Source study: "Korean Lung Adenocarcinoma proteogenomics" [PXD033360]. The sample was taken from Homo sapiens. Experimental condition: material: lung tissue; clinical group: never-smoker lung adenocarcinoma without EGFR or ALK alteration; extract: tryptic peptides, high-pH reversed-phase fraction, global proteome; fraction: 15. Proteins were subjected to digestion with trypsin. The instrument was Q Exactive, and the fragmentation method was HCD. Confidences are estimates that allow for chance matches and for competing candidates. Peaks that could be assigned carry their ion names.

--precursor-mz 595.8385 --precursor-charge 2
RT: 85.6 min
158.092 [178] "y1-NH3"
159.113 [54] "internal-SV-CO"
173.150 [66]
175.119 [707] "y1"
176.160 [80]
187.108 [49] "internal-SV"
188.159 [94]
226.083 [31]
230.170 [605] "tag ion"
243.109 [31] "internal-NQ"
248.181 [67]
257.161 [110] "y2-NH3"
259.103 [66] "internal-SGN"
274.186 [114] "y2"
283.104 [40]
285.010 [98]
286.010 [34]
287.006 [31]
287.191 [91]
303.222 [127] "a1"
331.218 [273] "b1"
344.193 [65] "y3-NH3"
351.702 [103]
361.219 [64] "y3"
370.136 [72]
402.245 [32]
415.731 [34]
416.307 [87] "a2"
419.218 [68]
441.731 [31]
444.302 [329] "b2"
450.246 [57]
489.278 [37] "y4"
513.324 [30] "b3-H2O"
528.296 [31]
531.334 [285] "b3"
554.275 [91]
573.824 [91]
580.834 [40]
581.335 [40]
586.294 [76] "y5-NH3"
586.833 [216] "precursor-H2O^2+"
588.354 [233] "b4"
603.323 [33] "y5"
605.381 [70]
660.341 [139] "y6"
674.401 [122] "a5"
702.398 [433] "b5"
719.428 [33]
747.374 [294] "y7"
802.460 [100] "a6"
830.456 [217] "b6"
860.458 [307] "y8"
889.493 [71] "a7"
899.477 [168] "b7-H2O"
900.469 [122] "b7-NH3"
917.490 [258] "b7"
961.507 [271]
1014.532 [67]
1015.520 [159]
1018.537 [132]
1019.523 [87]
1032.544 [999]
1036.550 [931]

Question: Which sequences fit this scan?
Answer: (tmt)-TLSGNQSVR (prob. 99%)

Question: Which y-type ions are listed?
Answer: y1, y2, y3, y4, y5, y6, y7 and y8.